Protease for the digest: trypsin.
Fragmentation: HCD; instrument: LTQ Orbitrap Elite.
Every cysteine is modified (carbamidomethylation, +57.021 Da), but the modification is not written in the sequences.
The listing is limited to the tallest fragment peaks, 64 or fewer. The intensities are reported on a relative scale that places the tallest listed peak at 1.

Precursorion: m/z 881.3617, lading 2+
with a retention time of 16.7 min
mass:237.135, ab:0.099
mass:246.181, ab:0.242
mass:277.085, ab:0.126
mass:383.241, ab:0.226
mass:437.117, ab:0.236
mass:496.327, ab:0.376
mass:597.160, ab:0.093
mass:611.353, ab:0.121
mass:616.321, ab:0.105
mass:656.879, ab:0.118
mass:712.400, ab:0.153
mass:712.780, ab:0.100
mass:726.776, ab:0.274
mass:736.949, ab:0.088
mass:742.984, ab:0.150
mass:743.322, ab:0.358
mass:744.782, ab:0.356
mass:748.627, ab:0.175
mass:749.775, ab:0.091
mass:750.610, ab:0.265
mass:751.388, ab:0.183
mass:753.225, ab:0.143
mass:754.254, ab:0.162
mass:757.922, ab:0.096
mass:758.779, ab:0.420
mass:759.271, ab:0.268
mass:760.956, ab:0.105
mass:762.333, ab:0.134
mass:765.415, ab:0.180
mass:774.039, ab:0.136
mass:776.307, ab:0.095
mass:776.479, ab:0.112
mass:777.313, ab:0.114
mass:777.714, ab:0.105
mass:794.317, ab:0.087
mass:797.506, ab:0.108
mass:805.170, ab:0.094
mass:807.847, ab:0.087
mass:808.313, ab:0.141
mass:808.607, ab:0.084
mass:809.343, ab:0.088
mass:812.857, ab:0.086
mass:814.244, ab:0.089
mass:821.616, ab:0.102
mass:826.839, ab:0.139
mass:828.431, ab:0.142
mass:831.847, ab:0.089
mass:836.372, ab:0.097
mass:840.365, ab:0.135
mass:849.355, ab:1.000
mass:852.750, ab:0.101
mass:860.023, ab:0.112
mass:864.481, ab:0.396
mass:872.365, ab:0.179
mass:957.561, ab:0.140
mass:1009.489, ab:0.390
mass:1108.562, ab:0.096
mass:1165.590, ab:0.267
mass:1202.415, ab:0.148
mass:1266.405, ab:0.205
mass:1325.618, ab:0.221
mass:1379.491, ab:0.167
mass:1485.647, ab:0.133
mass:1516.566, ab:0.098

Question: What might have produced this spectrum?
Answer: M[+15.9949]ECCGVCHTDLHVK
Reliability: almost certain, 99%
Alternatives: none close

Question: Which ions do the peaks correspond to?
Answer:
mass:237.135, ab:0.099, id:n/a
mass:246.181, ab:0.242, id:y2
mass:277.085, ab:0.126, id:b2
mass:383.241, ab:0.226, id:y3
mass:437.117, ab:0.236, id:b3
mass:496.327, ab:0.376, id:y4
mass:597.160, ab:0.093, id:n/a
mass:611.353, ab:0.121, id:y5
mass:616.321, ab:0.105, id:n/a
mass:656.879, ab:0.118, id:n/a
mass:712.400, ab:0.153, id:y6
mass:712.780, ab:0.100, id:n/a
mass:726.776, ab:0.274, id:n/a
mass:736.949, ab:0.088, id:n/a
mass:742.984, ab:0.150, id:n/a
mass:743.322, ab:0.358, id:y12(2+)
mass:744.782, ab:0.356, id:n/a
mass:748.627, ab:0.175, id:n/a
mass:749.775, ab:0.091, id:b12-18(2+)
mass:750.610, ab:0.265, id:n/a
mass:751.388, ab:0.183, id:n/a
mass:753.225, ab:0.143, id:n/a
mass:754.254, ab:0.162, id:n/a
mass:757.922, ab:0.096, id:n/a
mass:758.779, ab:0.420, id:b12(2+)
mass:759.271, ab:0.268, id:n/a
mass:760.956, ab:0.105, id:n/a
mass:762.333, ab:0.134, id:n/a
mass:765.415, ab:0.180, id:n/a
mass:774.039, ab:0.136, id:n/a
mass:776.307, ab:0.095, id:n/a
mass:776.479, ab:0.112, id:n/a
mass:777.313, ab:0.114, id:n/a
mass:777.714, ab:0.105, id:n/a
mass:794.317, ab:0.087, id:n/a
mass:797.506, ab:0.108, id:n/a
mass:805.170, ab:0.094, id:n/a
mass:807.847, ab:0.087, id:y13(2+)
mass:808.313, ab:0.141, id:b13(2+)
mass:808.607, ab:0.084, id:n/a
mass:809.343, ab:0.088, id:n/a
mass:812.857, ab:0.086, id:n/a
mass:814.244, ab:0.089, id:n/a
mass:821.616, ab:0.102, id:n/a
mass:826.839, ab:0.139, id:n/a
mass:828.431, ab:0.142, id:n/a
mass:831.847, ab:0.089, id:n/a
mass:836.372, ab:0.097, id:n/a
mass:840.365, ab:0.135, id:n/a
mass:849.355, ab:1.000, id:n/a
mass:852.750, ab:0.101, id:n/a
mass:860.023, ab:0.112, id:n/a
mass:864.481, ab:0.396, id:n/a
mass:872.365, ab:0.179, id:prec-18(2+)
mass:957.561, ab:0.140, id:n/a
mass:1009.489, ab:0.390, id:y8
mass:1108.562, ab:0.096, id:y9
mass:1165.590, ab:0.267, id:y10
mass:1202.415, ab:0.148, id:n/a
mass:1266.405, ab:0.205, id:b10
mass:1325.618, ab:0.221, id:y11
mass:1379.491, ab:0.167, id:b11
mass:1485.647, ab:0.133, id:y12
mass:1516.566, ab:0.098, id:b12

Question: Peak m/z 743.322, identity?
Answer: The m/z 743.322 peak is y12(2+), meaning the last 12 residues (CCGVCHTDLHVK), charge 2+.